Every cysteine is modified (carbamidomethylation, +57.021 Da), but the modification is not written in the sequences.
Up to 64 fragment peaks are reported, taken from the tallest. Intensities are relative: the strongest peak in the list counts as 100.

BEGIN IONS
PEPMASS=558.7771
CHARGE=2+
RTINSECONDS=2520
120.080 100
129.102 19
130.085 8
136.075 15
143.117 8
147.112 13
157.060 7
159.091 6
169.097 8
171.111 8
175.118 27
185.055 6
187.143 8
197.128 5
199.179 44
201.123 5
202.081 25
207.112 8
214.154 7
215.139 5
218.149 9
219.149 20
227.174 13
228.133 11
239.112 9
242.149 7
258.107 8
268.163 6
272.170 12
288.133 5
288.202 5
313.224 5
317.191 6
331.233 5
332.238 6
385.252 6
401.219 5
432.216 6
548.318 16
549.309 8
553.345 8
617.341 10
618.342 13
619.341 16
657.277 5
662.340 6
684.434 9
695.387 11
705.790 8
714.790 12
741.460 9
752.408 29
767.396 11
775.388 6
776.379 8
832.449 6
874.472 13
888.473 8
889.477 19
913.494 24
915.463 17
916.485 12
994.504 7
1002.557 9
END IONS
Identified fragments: 175.118 y1, 272.170 y2, 385.252 y3, 548.318 y4, 695.387 y5, 752.408 y6, 915.463 y7, 202.081 b2, 185.055 b2-NH3, 120.080 imm F, 136.075 imm Y
Suggested sequence: SNYGFYLPR
Probability: 99%
Modifications: none | Chemical formula: C53H73N13O14 | Explained intensity: 34% | Backbone bonds with an ion: 7 of 8 | Protein: Mediator of RNA polymerase II transcription subunit 1.2 (mdt-1.2, O02042) | Location: 210-218 | Taxon: Caenorhabditis elegans | Stretches of unproven order: S1-N2

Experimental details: The specimen is from Caenorhabditis elegans. Recorded for this sample: material: embryos; treatment: heat stress (26 °C); extract: GFP-Trap immunoprecipitation. The sample was digested using trypsin. Mass spectrometer: Orbitrap Exploris 480. Fragmentation method: HCD.